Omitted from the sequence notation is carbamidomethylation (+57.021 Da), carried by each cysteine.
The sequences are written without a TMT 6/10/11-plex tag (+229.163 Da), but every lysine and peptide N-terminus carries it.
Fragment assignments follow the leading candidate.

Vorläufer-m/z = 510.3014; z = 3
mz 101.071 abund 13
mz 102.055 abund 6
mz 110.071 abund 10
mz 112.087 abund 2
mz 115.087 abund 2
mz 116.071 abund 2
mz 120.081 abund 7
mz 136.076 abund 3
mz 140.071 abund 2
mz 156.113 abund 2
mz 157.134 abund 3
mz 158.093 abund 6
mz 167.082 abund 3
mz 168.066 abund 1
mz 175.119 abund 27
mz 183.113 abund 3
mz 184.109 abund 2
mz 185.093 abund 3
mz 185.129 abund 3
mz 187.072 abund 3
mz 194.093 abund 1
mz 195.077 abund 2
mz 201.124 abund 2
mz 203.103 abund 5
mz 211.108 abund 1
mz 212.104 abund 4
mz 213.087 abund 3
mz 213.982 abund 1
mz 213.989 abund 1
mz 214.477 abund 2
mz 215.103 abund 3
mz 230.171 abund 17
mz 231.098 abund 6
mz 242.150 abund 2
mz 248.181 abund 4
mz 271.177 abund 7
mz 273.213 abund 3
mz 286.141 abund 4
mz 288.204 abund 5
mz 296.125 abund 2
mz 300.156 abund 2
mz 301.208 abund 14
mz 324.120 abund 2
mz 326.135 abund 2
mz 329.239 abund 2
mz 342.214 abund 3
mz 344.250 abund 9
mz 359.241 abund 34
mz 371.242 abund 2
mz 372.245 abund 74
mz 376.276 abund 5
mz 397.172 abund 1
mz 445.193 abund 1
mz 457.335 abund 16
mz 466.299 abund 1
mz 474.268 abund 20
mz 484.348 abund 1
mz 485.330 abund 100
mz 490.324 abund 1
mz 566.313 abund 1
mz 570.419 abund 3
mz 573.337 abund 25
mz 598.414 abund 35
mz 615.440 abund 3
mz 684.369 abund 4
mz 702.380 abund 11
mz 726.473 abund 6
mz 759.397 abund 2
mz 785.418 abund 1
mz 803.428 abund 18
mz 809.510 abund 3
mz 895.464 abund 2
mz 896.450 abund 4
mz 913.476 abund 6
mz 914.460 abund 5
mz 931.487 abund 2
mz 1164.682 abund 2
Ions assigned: 175.12 [y1 +R]; 288.20 [y2 +L]; 359.24 [y3 +A]; 474.27 [y4 +D]; 573.34 [y5 +V]; 702.38 [y6 +E]; 803.43 [y7 +T]; 931.49 [y8 +Q]; 301.21 [b1 +A]; 372.25 [b2 +A]; 485.33 [b3 +I]; 598.41 [b4 +L]; 726.47 [b5 +Q]; 158.09 [y1-NH3]; 271.18 [y2-NH3]; 342.21 [y3-NH3]; 684.37 [y6-H2O]; 785.42 [y7-H2O]; 913.48 [y8-H2O]; 914.46 [y8-NH3]; 809.51 [b6-H2O]; 273.21 [a1]; 344.25 [a2]; 457.34 [a3]; 570.42 [a4]; 157.13 [int. AI-CO]; 185.13 [int. AI]; 187.07 [int. DA]; 203.10 [int. TE-CO]; 213.09 [int. TE-H2O]; 215.10 [int. VD]; 231.10 [int. TE]; 242.15 [int. LQ]; 286.14 [int. VDA]; 300.16 [int. DAL]; 445.19 [int. TEVD]; 101.07 [imm(Q)]; 102.06 [imm(E)]; 112.09 [imm(R-NH3)]; 230.17 [intact tag]
Shortlist:
  AAILQTEVDALR - secure
Mods: only the fixed ones | Molecular formula: C64[13C]4H118N17[15N]O21 | Error: +0.0 ppm | Bonds covered: 11 of 11 | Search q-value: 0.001 | Observed mass: 1527.882 Da | Residues whose order the peaks leave open: none

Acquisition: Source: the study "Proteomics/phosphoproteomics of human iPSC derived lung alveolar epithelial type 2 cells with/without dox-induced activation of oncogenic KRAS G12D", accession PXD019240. The sample was sourced from Homo sapiens. Digestion protease: trypsin. The spectra were recorded on Q Exactive HF-X. The peak lists were processed by MaxQuant, which moves fragments of known charge to their 1+ m/z.